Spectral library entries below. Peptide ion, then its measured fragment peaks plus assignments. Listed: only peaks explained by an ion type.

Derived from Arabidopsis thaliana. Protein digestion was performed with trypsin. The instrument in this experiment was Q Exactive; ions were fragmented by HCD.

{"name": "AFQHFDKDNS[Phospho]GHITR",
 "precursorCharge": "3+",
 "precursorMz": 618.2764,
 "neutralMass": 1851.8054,
 "mz_array": [175.119, 191.118, 219.113, 276.166, 285.135, 292.168, 326.680, 347.172, 383.702, 389.251, 456.234, 484.229, 495.226, 502.888, 505.262, 526.307, 545.573, 554.255, 562.775, 583.331, 585.617, 594.594, 611.763, 612.271, 612.605, 631.295, 636.310, 652.356, 685.298, 704.840, 746.324, 753.828, 766.393, 768.868, 809.345, 881.421, 989.445],
 "intensity_array": [65, 163, 65, 37, 25, 23, 26, 39, 54, 60, 26, 39, 21, 31, 24, 24, 32, 49, 31, 57, 999, 33, 34, 69, 99, 22, 109, 37, 66, 182, 32, 87, 34, 30, 26, 33, 23],
 "label": ["y1", "a2", "b2", "y2", "int. HF", "y5(2+)", "y6-H3PO4(2+)", "b3", "y7-H3PO4(2+)", "y3", "a4", "b4", "b8(2+)", "y12(3+)", "y9-H3PO4(2+)", "y4", "y13(3+)", "y9(2+)", "y10-H3PO4(2+)", "y5", "parent-H3PO4(3+)", "y14(3+)", "y10(2+)", "parent-H2O(3+)", "parent-NH3(3+)", "b5", "y11-H3PO4(2+)", "y6-H3PO4", "y11(2+)", "y12-H3PO4(2+)", "b6", "y12(2+)", "y7-H3PO4", "y13-H3PO4(2+)", "y13-NH3(2+)", "y8-H3PO4", "b8"]}
Estimated confidence: 99%

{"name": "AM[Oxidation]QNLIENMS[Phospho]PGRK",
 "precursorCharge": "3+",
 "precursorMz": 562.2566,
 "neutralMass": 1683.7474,
 "mz_array": [155.082, 200.139, 219.080, 226.082, 228.134, 229.148, 243.109, 244.093, 263.659, 276.101, 329.179, 347.138, 356.193, 386.200, 435.188, 450.720, 457.288, 461.181, 507.262, 510.268, 526.308, 529.597, 538.577, 540.924, 556.250, 557.244, 574.266, 612.795, 620.826, 623.352, 624.286, 657.349, 669.815, 684.856, 687.351, 724.840, 725.332, 733.843, 771.393, 869.372, 900.435, 998.417, 1013.526],
 "intensity_array": [280, 131, 654, 113, 108, 289, 184, 142, 87, 86, 137, 114, 168, 160, 93, 179, 570, 186, 275, 125, 140, 806, 304, 416, 302, 164, 332, 154, 354, 90, 104, 195, 235, 999, 115, 268, 632, 510, 264, 176, 442, 142, 142],
 "label": ["b2-CH4SO", "int. NL-CO", "b2", "int. EN-H2O", "int. NL", "y4(2+)", "int. QN", "int. EN", "y5-H3PO4(2+)", "int. M[Oxidation]Q", "y6-H3PO4(2+)", "b3", "int. QNL", "y7-H3PO4(2+)", "y7(2+)", "y8-H3PO4(2+)", "y4", "b4", "y9-H3PO4(2+)", "b5-CH4SO", "y5-H3PO4", "parent-H3PO4(3+)", "y13(3+)", "parent-CH4SO(3+)", "y9(2+)", "b5-NH3", "b5", "y10(2+)", "y11-H3PO4(2+)", "b6-CH4SO", "y5", "y6-H3PO4", "y11(2+)", "y12-H3PO4(2+)", "b6", "y12-H2O(2+)", "y12-NH3(2+)", "y12(2+)", "y7-H3PO4", "y7", "y8-H3PO4", "y8", "y9-H3PO4"]}
Estimated confidence: 99%

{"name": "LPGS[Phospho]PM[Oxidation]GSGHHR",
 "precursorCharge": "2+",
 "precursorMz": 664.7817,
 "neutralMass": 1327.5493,
 "mz_array": [175.119, 183.150, 211.144, 312.178, 322.080, 337.188, 447.704, 449.232, 482.214, 510.724, 559.251, 559.707, 560.214, 576.241, 593.291, 599.233, 608.240, 615.793, 632.781, 650.315, 655.777, 830.404, 894.403, 1020.447, 1118.414],
 "intensity_array": [80, 46, 34, 55, 24, 140, 34, 25, 107, 141, 248, 35, 48, 40, 28, 29, 183, 999, 202, 61, 129, 64, 127, 48, 28],
 "label": ["y1", "a2", "b2", "y2", "int. PGS[Phospho]", "b4-H3PO4", "y8(2+)", "y3", "y9-H3PO4(2+)", "y10-H3PO4(2+)", "y11-H3PO4(2+)", "y10(2+)", "y10(2+)+i", "y11-CH4SO(2+)", "y5", "y11-H2O(2+)", "y11(2+)", "parent-H3PO4(2+)", "parent-CH4SO(2+)", "y6", "parent-H2O(2+)", "y8-CH4SO", "y8", "y10-H3PO4", "y10"]}
Estimated confidence: 99%

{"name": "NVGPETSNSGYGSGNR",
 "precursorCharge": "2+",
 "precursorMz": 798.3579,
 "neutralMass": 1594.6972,
 "mz_array": [155.081, 158.092, 175.119, 186.124, 214.118, 227.102, 271.140, 284.123, 346.182, 385.172, 490.237, 653.300, 654.284, 663.289, 682.794, 683.294, 691.800, 710.321, 741.332, 741.838, 782.338, 789.848, 911.397, 980.418, 981.409, 998.429, 1099.477, 1228.519, 1325.575, 1382.594],
 "intensity_array": [99, 428, 76, 590, 419, 72, 96, 134, 70, 76, 272, 91, 126, 600, 165, 194, 999, 267, 95, 112, 137, 221, 296, 100, 71, 492, 438, 75, 388, 753],
 "label": ["int. GP", "y1-NH3", "y1", "a2", "b2", "int. PE", "b3", "int. GPE", "y3", "int. GPET", "y5", "y6", "y13-H2O(2+)", "y13(2+)", "y14-H2O(2+)", "y14-H2O(2+)+i", "y14(2+)", "y7", "y15(2+)", "y15(2+)+i", "b8-NH3", "parent-NH3(2+)", "y9", "y10-H2O", "y10-NH3", "y10", "y11", "y12", "y13", "y14"]}
Estimated confidence: 99%

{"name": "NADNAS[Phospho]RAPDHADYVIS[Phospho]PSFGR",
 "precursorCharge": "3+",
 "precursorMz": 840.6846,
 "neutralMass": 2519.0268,
 "mz_array": [175.119, 186.087, 232.140, 379.208, 563.294, 566.251, 601.772, 615.238, 615.739, 632.314, 650.761, 659.282, 708.266, 708.773, 714.816, 730.293, 740.817, 745.400, 782.353, 789.804, 790.345, 808.024, 834.678, 835.009, 843.374, 844.467, 880.327, 895.878, 930.389, 994.437, 1007.537, 1092.415, 1122.559, 1193.601, 1194.595, 1220.532, 1291.569],
 "intensity_array": [44, 64, 56, 35, 376, 108, 79, 44, 57, 57, 88, 241, 86, 93, 31, 74, 120, 206, 49, 80, 87, 999, 66, 169, 60, 92, 33, 46, 112, 86, 81, 45, 98, 35, 37, 66, 41],
 "label": ["y1", "b2", "y2", "y3", "y5", "b11-H3PO4(2+)", "b12-H3PO4(2+)", "b11(2+)", "b11(2+)+i", "y6-H3PO4", "b12(2+)", "b13-H3PO4(2+)", "b13(2+)", "b13(2+)+i", "y12(2+)", "y6", "b14-H3PO4(2+)", "y7-H3PO4", "b8-H3PO4", "b14(2+)", "b15-H3PO4(2+)", "parent-H3PO4(3+)", "parent-H2O(3+)", "parent-NH3(3+)", "y7", "y8-H3PO4", "b8", "b16(2+)", "b17-H3PO4(2+)", "b10-H3PO4", "y9-H3PO4", "b10", "y10-H3PO4", "y11-H3PO4", "y11-H3PO4+i", "y10", "y11"]}
Estimated confidence: 99%

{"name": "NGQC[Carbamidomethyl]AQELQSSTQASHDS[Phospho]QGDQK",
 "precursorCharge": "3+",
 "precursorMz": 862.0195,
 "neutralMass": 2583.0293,
 "mz_array": [186.087, 257.160, 258.145, 275.171, 283.104, 300.130, 360.133, 443.133, 447.220, 460.161, 489.176, 514.170, 531.198, 729.317, 734.787, 742.275, 759.331, 778.304, 788.297, 804.995, 829.358, 833.822, 842.334, 849.889, 856.015, 856.347, 898.875, 914.407, 954.391, 954.896, 963.397, 978.436, 978.937, 983.418, 994.361, 1013.957, 1018.416, 1018.918, 1027.426, 1054.448, 1062.946, 1081.394, 1093.973, 1142.960, 1152.424, 1555.608],
 "intensity_array": [138, 158, 275, 582, 404, 858, 137, 105, 121, 314, 113, 156, 148, 210, 154, 121, 114, 369, 128, 155, 266, 233, 231, 232, 389, 796, 526, 280, 121, 203, 513, 149, 198, 149, 113, 299, 103, 497, 341, 209, 765, 157, 343, 999, 110, 113],
 "label": ["int. GQ", "y2-H2O", "y2-NH3", "y2", "b3-NH3", "b3", "int. QC[Carbamidomethyl]A", "b4-NH3", "y4", "b4", "y8-NH3(2+)", "b5-NH3", "b5", "y14-H3PO4(2+)", "y13(2+)", "y6", "y7-H3PO4", "y14(2+)", "b7", "y21(3+)", "parent-H3PO4(3+)", "y15-NH3(2+)", "y15(2+)", "y16-H3PO4(2+)", "parent-H2O(3+)", "parent-NH3(3+)", "y16(2+)", "y17-H3PO4(2+)", "y17-H2O(2+)", "y17-H2O(2+)+i", "y17(2+)", "y18-H3PO4(2+)", "y18-H3PO4(2+)+i", "y9-H3PO4", "y8", "y19-H3PO4(2+)", "y18-H2O(2+)", "y18-NH3(2+)", "y18(2+)", "y10-H3PO4", "y19(2+)", "y9", "y20-H3PO4(2+)", "y20(2+)", "y10", "y14"]}
Estimated confidence: 99%